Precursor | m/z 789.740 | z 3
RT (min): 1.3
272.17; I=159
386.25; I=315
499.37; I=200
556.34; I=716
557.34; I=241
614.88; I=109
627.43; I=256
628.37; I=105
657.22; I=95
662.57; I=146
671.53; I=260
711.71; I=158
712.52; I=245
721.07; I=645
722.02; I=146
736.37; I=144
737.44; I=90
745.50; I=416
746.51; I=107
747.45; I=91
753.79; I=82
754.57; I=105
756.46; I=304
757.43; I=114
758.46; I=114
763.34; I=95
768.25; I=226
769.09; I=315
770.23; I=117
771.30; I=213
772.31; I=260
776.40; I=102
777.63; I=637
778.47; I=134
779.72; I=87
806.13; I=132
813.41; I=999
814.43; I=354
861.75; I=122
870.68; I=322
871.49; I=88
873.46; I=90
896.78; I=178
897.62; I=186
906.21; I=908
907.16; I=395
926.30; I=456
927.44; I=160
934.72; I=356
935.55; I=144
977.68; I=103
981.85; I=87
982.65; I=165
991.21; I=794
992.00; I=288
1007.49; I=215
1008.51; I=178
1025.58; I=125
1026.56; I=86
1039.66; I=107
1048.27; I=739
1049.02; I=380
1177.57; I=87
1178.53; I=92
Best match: KAKDPSWLNSEPAELAMNIPR
Confidence: 0.90
Could also be: QGFELDATHGTAIVLGEAGINPR with an M+1 precursor - 0.05
Chemical formula: C104H167N29O32S | Share of listed intensity explained: 33% | Cleavages seen: 7 of 20 | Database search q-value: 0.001 | Measured neutral mass: 2366.198 Da | Residues the ladder does not order: K1-S6, N9-E11, P12-E14, L15-M17, N18-I19, P20-R21
Peak assignments, assuming the first:
mz,ion
272.17,y2
499.37,y4
556.34,y10++
627.43,b6
628.37,b6 isotope
721.07,y13++
777.63,b14++
813.41,b7
870.68,y15++
934.72,b17++
1039.66,b19-H2O++
1048.27,b19++

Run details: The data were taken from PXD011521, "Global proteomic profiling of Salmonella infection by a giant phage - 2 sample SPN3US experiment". Protease: trypsin. Tandem mass spectra were obtained on LTQ Orbitrap Velos. MS2 resolution: low (0.5 m/z tolerance).